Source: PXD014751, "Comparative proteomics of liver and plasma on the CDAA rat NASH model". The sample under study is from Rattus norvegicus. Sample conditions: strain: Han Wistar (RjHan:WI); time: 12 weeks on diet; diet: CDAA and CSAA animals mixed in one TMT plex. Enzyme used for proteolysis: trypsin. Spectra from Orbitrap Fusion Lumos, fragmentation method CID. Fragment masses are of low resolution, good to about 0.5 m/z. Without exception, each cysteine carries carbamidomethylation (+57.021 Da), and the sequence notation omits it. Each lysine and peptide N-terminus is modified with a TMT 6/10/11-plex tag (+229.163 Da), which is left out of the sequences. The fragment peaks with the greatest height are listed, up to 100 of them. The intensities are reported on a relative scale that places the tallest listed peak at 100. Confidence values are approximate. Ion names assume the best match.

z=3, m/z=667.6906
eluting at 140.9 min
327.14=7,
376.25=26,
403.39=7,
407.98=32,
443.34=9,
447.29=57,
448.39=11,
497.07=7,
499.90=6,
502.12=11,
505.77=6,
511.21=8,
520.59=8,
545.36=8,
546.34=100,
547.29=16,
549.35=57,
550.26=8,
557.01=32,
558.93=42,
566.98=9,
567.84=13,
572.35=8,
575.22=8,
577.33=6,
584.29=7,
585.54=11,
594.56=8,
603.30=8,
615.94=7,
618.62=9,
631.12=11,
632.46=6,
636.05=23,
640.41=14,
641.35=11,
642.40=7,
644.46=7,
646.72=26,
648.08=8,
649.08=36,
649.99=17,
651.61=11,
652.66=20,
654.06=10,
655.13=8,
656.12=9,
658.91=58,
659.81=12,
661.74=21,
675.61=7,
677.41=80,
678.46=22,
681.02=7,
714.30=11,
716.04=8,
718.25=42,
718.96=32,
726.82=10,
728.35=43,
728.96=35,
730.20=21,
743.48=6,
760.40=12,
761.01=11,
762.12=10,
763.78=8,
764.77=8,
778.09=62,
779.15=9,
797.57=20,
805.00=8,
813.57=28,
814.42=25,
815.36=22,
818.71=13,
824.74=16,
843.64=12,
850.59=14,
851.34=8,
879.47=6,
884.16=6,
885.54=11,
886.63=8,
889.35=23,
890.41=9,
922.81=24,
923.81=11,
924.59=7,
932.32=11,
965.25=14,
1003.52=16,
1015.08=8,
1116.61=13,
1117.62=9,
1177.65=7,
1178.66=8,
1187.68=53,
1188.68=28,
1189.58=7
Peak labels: 376.25 y(1) +K, 447.29 y(2) +A, 546.34 y(3) +V, 677.41 y(4) +M, 814.42 y(5) +H, 407.98 y(5)^2, 885.54 y(6) +A, 443.34 y(6)^2, 499.90 y(7)^2 +I, 557.01 y(8)^2 +N, 726.82 y(11)^2 +QPD, 549.35 b(3) +FGD, 889.35 b(6) +QPD, 1003.52 b(7) +N, 502.12 b(7)^2, 1116.61 b(8) +I, 558.93 b(8)^2, 1187.68 b(9) +A, 594.56 b(9)^2, 728.35 b(11)^2 +HM, 778.09 b(12)^2 +V, 813.57 b(13)^2 +A, 661.74 precursor-H2O^3, 448.39 y(2) isotope, 547.29 y(3) isotope, 550.26 b(3) isotope, 678.46 y(4) isotope, 886.63 y(6) isotope, 890.41 b(6) isotope, 1117.62 b(8) isotope, 1188.68 b(9) isotope
Possible identities:
1. FGDQPDNIAHMVAK - 0.99
Modified residues: only the fixed ones
Elemental formula: C83[13C]8H143N21[15N]2O25S
Theoretical neutral mass: 2000.0555 Da
Precursor mass error: -2.8 ppm
Share of listed intensity explained: 50%
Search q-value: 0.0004